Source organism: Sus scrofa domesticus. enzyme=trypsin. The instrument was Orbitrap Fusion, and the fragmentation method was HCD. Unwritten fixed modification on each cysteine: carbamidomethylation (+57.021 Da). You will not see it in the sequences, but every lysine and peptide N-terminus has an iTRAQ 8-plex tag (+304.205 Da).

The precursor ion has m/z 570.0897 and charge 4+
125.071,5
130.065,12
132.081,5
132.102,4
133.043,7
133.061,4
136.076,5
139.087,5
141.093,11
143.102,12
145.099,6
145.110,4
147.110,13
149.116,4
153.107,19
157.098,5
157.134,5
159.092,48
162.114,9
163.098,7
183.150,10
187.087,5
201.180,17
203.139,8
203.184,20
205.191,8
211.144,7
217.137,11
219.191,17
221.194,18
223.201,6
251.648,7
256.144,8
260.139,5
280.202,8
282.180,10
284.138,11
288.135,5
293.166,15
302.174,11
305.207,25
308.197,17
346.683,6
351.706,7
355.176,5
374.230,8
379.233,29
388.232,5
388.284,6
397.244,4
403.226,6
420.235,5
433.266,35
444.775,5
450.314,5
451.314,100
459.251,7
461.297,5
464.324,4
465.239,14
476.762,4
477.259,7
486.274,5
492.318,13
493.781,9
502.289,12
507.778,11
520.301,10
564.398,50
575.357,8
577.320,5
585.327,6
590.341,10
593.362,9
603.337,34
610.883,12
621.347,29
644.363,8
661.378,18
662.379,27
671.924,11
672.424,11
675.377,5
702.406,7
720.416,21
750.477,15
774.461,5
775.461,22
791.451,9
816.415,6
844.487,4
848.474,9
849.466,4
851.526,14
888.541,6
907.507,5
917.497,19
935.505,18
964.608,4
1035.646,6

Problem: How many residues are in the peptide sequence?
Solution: Peptide length = 16 residues.

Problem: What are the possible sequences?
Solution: QSTVAGSPPIAITWLK
Assignment confidence: firm

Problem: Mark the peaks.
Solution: y1 (451.314), y2 (564.398), immonium W (159.092), b1 (433.266), b3-H2O (603.337), internal PPIA (379.233), b3 (621.347), b4 (720.416), b7-H2O (917.497), b7 (935.505), internal PPI (308.197), y3 (750.477), y4 (851.526), internal PPIAI (492.318), b2-H2O (502.289), y9++ M+1 (672.424), y9++ (671.924), b2 (520.301), internal PIA (282.180), b5 (791.451), b6 (848.474), internal PPIAIT (593.362), b4-H2O (702.406), y6 (1035.646), a7 (907.507), y5 (964.608)